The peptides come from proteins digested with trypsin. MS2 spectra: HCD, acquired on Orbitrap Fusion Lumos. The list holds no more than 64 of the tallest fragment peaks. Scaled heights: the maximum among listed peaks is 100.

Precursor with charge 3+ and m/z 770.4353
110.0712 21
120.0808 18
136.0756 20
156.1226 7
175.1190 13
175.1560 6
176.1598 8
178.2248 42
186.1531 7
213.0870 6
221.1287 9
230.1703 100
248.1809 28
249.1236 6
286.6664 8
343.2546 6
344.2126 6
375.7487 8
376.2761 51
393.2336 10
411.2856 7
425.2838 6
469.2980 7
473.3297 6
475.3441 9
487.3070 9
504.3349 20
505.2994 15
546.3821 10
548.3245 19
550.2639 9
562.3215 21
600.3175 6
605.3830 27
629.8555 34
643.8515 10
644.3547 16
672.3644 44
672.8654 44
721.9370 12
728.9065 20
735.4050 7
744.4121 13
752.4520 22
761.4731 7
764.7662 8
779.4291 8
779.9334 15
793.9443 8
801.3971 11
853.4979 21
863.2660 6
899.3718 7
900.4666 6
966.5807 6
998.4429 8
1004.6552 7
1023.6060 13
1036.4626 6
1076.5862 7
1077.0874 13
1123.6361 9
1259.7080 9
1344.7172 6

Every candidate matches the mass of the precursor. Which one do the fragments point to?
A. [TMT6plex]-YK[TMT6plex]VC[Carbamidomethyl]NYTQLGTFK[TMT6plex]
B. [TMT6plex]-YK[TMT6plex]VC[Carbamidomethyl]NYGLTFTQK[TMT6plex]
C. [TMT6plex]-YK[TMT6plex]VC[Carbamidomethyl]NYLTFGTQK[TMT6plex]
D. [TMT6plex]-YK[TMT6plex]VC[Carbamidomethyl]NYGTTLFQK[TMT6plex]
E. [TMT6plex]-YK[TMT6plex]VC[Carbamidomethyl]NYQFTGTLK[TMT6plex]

B: [TMT6plex]-YK[TMT6plex]VC[Carbamidomethyl]NYGLTFTQK[TMT6plex].

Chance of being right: 99%
Peak identities: y1 +K[TMT6plex] (376.2761), y2 +Q (504.3349), y3 +T (605.3830), y4 +F (752.4520), y5 +T (853.4979), y6 +L (966.5807), y7 +G (1023.6060), b1 +[TMT6plex]-Y (393.2336), b2²⁺ +K[TMT6plex] (375.7487), b3²⁺ +V (425.2838), b4²⁺ +C[Carbamidomethyl] (505.2994), b5 +N (1123.6361), b5²⁺ (562.3215), b6²⁺ +Y (643.8515), b7²⁺ +G (672.3644), b8²⁺ +L (728.9065), b9²⁺ +T (779.4291), y2-NH3 (487.3070), parent-NH3³⁺ (764.7662), F immonium (120.0808), Y immonium (136.0756), cleaved tag (230.1703), b7²⁺ isotope (672.8654)